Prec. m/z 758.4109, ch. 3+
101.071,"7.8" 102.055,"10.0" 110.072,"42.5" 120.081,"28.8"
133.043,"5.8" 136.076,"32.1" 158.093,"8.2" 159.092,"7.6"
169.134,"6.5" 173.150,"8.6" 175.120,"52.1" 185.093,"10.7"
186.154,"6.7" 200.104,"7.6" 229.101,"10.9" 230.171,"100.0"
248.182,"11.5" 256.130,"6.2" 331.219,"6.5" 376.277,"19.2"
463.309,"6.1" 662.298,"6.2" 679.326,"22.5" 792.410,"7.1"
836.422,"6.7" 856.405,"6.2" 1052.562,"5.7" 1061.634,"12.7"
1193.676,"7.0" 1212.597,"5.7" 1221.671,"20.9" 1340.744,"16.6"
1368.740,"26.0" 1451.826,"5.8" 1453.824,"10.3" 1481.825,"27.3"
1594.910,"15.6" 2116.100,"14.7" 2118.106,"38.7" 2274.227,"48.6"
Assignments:
mz,ion
175.120,y1 +R
679.326,y5
792.410,y6 +L
1052.562,y8 +FL
1212.597,y9 +C[+57.0215]
331.219,b1 +[+229.1629]-T
1061.634,b7
1221.671,b8 +C[+57.0215]
1368.740,b9 +F
1481.825,b10 +L
1594.910,b11 +L
158.093,y1-NH3
662.298,y5-NH3
1193.676,a8
1340.744,a9
1453.824,a10
102.055,imm. E
120.081,imm. F
133.043,imm. C(cam)
230.171,tag ion
Best match: [+229.1629]-TGSGK[+229.1629]TAC[+57.0215]FLLPMFER
Estimated confidence: fairly confident, 90%
Modifications: a TMT 6/10/11-plex tag on the N-terminus, a TMT 6/10/11-plex tag on K5 and carbamidomethylation on C8 | Error: -0.2 ppm | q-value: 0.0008 | From protein: ATP-dependent RNA helicase DDX54 (DDX54, Q8TDD1) | Residues: 142-157 | Organism: Homo sapiens | Residues whose order the peaks leave open: G2-A7, P12-E15

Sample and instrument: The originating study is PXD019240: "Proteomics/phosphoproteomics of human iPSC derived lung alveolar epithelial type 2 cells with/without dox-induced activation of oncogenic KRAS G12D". The sample is from Homo sapiens. Sample conditions: strain: iPSC line with NKX2-1 GFP and SFTPC tdTomato reporters; material: iPSC-derived alveolar epithelial type 2 cells; genotype: doxycycline-inducible KRAS G12D in AAVS1; extract: whole proteome; tmt mix: doxycycline vs vehicle. The proteins had been digested by trypsin. Acquired on Q Exactive HF-X. Peaks come from MaxQuant's processed lists, in which most multiply charged fragments are given as 1+.